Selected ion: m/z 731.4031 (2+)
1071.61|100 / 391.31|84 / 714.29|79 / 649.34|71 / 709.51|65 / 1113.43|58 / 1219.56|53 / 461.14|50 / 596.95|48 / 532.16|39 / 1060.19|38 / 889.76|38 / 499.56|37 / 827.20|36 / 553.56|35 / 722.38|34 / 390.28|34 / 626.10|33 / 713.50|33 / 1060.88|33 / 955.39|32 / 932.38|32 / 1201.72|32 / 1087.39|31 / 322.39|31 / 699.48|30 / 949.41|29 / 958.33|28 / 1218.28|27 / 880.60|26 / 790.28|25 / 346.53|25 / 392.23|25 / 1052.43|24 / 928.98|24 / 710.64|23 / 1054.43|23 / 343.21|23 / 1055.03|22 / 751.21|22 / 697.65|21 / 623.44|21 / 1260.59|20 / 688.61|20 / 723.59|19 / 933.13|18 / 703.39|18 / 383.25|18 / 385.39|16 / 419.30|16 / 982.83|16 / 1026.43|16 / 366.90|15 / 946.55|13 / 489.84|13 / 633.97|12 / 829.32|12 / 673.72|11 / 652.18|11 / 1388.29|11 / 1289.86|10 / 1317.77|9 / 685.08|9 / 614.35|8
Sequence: SSNINSILELFPK - 98%
Formula: C66H108N16O21
Precursor mass error: +2.8 ppm
Share of listed intensity explained: 18%
Bonds covered: 4 of 12
Organism: Mus musculus
Measured neutral mass: 1460.792 Da
Fragment ions: 385.39 b4-NH3 | 391.31 y3 | 392.23 y3 isotope | 699.48 b7-NH3 | 722.38 p-H2O(2+) | 829.32 b8 | 946.55 y8 | 1060.88 y9 | 1071.61 b10

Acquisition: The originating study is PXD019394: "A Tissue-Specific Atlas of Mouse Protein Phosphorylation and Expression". Sample species: Mus musculus. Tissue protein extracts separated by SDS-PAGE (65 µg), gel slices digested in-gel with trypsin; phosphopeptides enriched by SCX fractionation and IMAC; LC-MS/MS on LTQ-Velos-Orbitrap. Experimental condition: run type: fraction series; material: testis; extract: phosphopeptides, SCX-IMAC enrichment; fraction: 7. Enzymatic digestion was performed using trypsin. Fragmentation = CID. The fragment scans are low resolution (about ±0.5 m/z).